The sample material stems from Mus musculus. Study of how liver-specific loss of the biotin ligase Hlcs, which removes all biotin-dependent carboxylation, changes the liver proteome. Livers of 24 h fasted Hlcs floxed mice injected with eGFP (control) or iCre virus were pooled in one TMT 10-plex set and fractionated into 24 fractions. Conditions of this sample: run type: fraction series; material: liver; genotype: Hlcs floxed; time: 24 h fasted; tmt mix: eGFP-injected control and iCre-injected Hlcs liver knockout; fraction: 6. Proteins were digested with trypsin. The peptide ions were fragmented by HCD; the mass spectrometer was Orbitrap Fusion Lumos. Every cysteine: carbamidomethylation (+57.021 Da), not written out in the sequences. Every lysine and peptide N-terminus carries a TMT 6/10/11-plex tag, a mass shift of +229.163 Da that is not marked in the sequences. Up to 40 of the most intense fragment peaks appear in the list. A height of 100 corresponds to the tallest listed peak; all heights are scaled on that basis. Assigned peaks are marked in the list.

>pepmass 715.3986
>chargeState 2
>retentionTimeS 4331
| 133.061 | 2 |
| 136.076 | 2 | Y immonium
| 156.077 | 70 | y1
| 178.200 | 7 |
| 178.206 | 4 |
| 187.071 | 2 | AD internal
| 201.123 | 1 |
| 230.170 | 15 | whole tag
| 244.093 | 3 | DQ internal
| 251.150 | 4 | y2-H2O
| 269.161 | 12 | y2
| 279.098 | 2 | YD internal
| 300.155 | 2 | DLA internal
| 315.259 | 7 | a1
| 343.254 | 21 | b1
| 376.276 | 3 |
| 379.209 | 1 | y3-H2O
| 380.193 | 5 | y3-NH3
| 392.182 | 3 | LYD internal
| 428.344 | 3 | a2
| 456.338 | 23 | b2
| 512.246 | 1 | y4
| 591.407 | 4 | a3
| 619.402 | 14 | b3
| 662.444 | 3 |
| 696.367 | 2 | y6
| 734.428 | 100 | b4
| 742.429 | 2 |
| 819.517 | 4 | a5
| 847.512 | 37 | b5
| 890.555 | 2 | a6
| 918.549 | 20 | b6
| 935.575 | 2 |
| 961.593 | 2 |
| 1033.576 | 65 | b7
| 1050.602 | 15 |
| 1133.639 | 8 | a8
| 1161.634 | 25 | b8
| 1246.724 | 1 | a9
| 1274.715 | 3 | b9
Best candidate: LLYDLADQLH, high, 99%
Calculated monoisotopic mass: 1428.7816 Da
Precursor mass error: +0.8 ppm
Explained intensity: 92%
From protein: Electron transfer flavoprotein subunit alpha, mitochondrial (Etfa, Q99LC5)
Measured neutral mass: 1428.783 Da
Cleavage: one end was not made by the enzyme
Order not fixed by the main ion series: none